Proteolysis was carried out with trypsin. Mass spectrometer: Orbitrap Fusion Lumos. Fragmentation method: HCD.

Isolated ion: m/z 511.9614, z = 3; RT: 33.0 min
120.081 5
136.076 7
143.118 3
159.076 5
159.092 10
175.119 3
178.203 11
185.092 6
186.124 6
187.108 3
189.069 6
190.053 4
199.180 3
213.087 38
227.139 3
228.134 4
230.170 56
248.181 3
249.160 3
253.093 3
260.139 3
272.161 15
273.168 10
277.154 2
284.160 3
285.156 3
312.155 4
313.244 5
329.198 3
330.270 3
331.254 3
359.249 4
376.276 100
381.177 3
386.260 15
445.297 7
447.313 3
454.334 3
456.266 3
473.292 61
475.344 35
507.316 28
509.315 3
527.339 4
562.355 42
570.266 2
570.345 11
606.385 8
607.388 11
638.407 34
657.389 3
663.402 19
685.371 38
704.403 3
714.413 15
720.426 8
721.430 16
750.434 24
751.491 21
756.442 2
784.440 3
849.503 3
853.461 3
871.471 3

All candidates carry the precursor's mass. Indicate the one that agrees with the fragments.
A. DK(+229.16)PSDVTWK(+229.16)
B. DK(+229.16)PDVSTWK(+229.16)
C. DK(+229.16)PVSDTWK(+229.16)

Answer: B
Matched b and y fragment ions: 8 for A, 10 for B and 7 for C.

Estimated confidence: 0.99
Ions assigned: 159.092 = imm. W, 185.092 = internal PD-28, 187.108 = internal VS, 213.087 = internal PD, 230.170 = tag ion, 273.168 = y2-17(2+), 312.155 = internal PDV, 359.249 = y1-17, 376.276 = y1, 445.297 = a2, 456.266 = b2-17, 473.292 = b2, 562.355 = y2, 570.345 = b3, 663.402 = y3, 685.371 = b4, 750.434 = y4, 756.442 = a5, 784.440 = b5, 849.503 = y5, 853.461 = b6-18, 871.471 = b6